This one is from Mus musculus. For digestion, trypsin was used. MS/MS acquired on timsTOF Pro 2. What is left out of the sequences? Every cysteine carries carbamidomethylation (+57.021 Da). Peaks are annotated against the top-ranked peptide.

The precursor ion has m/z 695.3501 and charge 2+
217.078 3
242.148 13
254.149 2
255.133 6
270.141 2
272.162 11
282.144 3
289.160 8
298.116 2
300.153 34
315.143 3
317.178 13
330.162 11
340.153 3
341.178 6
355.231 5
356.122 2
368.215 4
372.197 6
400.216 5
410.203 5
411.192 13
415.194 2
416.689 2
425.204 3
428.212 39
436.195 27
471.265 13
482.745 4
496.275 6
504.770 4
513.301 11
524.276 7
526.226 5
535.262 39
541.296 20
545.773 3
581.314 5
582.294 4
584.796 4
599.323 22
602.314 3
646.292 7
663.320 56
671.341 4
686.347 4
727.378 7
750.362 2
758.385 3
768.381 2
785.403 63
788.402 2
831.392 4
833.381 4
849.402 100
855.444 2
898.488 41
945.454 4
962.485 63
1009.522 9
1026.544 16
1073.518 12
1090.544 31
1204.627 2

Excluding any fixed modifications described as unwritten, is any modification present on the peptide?
Yep: oxidation on M9.

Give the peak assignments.
289.160,y(2)
436.195,y(3)
535.262,y(4)
663.320,y(5)
849.402,y(6)
425.204,y(6)(2+)
962.485,y(7)
1090.544,y(8)
545.773,y(8)(2+)
602.314,y(9)(2+)
300.153,b(3)
428.212,b(4)
541.296,b(5)
727.378,b(6)
372.197,y(3)-CH4SO
471.265,y(4)-CH4SO
599.323,y(5)-CH4SO
646.292,y(5)-NH3
785.403,y(6)-CH4SO
416.689,y(6)-NH3(2+)
898.488,y(7)-CH4SO
945.454,y(7)-NH3
1026.544,y(8)-CH4SO
1073.518,y(8)-NH3
282.144,b(3)-H2O
410.203,b(4)-H2O
411.192,b(4)-NH3
524.276,b(5)-NH3
272.162,a(3)
400.216,a(4)
513.301,a(5)
686.347,precursor-H2O(2+)
242.148,LQ internal
315.143,WQ internal
355.231,LQL internal

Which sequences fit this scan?
DALQLWQVM[Oxidation]NR 99%

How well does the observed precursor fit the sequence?
From the calculated m/z, 695.3508, an error of -1.0 ppm follows.

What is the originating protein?
Polyunsaturated fatty acid lipoxygenase ALOX15 (Alox15, P39654), residues 464 to 474.

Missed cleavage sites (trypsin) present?
It has none.